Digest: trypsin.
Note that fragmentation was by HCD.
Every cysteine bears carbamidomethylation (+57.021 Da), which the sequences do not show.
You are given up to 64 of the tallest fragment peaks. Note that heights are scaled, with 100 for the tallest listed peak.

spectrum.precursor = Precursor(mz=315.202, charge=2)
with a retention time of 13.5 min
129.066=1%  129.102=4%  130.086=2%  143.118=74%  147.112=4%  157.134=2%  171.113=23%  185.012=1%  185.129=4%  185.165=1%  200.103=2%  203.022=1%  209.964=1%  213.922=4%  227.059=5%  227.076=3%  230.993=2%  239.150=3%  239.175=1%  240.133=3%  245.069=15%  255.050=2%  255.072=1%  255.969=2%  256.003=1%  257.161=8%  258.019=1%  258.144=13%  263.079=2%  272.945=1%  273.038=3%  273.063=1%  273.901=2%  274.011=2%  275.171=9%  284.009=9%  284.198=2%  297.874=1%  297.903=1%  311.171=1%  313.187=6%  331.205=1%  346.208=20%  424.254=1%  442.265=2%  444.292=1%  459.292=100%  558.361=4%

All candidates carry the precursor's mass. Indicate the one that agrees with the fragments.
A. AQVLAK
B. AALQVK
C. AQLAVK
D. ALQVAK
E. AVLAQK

E
How many b and y ions does each candidate match? 3 for A, 2 for B, 4 for C, 4 for D and 7 for E.

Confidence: very high
Ions assigned:
- 129.102: y1-H2O
- 130.086: y1-NH3
- 143.118: a2
- 147.112: y1
- 157.134: int(LA-CO)
- 171.113: b2
- 185.129: int(LA)
- 200.103: int(AQ)
- 257.161: y2-H2O
- 258.144: y2-NH3
- 275.171: y2
- 284.198: b3
- 313.187: int(LAQ)
- 346.208: y3
- 442.265: y4-NH3
- 459.292: y4
- 558.361: y5